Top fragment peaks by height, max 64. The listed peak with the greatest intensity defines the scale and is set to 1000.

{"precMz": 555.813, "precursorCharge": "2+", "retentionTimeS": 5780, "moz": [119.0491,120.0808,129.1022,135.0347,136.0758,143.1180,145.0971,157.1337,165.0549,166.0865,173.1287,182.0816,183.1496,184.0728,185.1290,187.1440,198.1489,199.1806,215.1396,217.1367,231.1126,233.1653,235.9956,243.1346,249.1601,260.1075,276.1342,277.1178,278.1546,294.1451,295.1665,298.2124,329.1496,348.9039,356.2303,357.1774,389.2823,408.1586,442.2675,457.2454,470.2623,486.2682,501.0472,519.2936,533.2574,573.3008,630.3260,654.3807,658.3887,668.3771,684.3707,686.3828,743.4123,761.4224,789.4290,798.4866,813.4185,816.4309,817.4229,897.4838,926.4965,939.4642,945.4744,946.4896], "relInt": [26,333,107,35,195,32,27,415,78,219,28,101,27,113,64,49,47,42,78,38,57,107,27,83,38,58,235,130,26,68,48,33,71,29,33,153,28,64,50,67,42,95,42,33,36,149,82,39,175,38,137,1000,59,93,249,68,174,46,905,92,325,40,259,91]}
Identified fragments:
y1 +F 166.0865
y2 +Y 329.1496
y3 +K 457.2454
y5 +NL 684.3707
y6 +E 813.4185
y7 +I 926.4965
b2 +AI 185.1290
b3 +I 298.2124
b6 +ENL 654.3807
a2 157.1337
int NLK 356.2303
int IEN 357.1774
int IIEN 470.2623
int NLKY 519.2936
imm F 120.0808
imm Y 136.0758
Putative IDs:
  AIIENLKYF - confident
PTMs: none | Calculated mass: 1109.6121 Da | Explained intensity: 30% | Cleavages seen: 6 of 8 | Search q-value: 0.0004 | Protein match: C1GALT1-specific chaperone 1 (C1GALT1C1, Q96EU7) | Order taken from the database: A1-I2, N5-L6

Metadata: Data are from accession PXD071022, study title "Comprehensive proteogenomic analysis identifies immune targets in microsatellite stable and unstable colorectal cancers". Organism of origin: Homo sapiens. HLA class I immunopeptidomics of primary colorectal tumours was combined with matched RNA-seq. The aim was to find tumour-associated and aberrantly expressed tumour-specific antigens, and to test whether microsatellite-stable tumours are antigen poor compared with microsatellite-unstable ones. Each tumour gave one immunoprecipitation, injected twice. The workflow contained no protease digestion step. Spectra from Orbitrap Ascend.